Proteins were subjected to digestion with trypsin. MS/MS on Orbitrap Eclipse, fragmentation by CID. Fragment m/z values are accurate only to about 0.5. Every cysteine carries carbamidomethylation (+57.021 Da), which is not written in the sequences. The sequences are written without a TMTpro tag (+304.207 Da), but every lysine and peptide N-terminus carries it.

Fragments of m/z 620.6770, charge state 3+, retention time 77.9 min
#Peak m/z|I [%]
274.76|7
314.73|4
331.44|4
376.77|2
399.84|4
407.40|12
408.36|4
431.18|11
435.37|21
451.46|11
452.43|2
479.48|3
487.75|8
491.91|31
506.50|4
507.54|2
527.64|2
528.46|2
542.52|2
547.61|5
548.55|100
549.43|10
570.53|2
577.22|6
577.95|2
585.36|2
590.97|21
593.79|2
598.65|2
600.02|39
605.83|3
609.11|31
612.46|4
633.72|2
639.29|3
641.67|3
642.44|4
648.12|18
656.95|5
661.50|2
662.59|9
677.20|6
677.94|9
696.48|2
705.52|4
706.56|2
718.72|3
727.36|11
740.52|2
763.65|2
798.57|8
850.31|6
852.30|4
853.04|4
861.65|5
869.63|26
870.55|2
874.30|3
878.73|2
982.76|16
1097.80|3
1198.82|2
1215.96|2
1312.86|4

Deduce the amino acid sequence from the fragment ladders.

The precursor has m/z 620.6770 and charge 3+, which gives a neutral mass of 1859.009 Da.

y series, C-terminal end first, starting from the mass of water plus a proton (19.018):
y1 451.46: +432.44 = K(+304.21)
y2 548.55: +97.09 = P
y3 662.59: +114.04 = N
y4 763.65: +101.06 = T
y5 878.73: +115.08 = D
Step from the final y ion to the whole peptide (MH+): 981.29 = a gap, not read here

b ladder as read from the N-terminus, with a proton (1.007) as the base:
b? 612.46: +611.45 = possibly C(+57.02) + F, or C(+57.02) + M(+15.99), after taking off the terminal +304.21
b? 798.57: +186.11 = W
b? 869.63: +71.06 = A
b? 982.76: +113.13 = L/I
b? 1097.80: +115.04 = D
b? 1198.82: +101.02 = T
b? 1312.86: +114.04 = N
Going from the last b ion to the whole peptide (MH+ minus water): 529.15 = possibly K(+304.21) + P

From these steps alone: [gap 611.45]WALDTNPK. Mass does not tell L from I, so L stands for either.

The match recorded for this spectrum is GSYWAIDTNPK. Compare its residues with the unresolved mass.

(tmtpro)-GSY accounts for the 611.45 gap (calc. 611.324).
Total: 1859.007 Da calculated, 1859.009 Da from the precursor.

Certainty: 99%
Ions assigned:
  431.18 y5-H2O²⁺
  435.37 b5²⁺
  451.46 y1
  452.43 y1 M+1
  487.75 y6-H2O²⁺ or y6-NH3²⁺
  491.91 b6²⁺
  548.55 y2
  590.97 b8-H2O²⁺
  600.02 b8²⁺
  612.46 b3
  648.12 b9-H2O²⁺
  656.95 b9²⁺
  662.59 y3
  705.52 b10²⁺
  763.65 y4
  798.57 b4
  861.65 y5-NH3
  869.63 b5
  870.55 b5 M+1
  878.73 y5
  982.76 b6
  1097.80 b7
  1198.82 b8
  1312.86 b9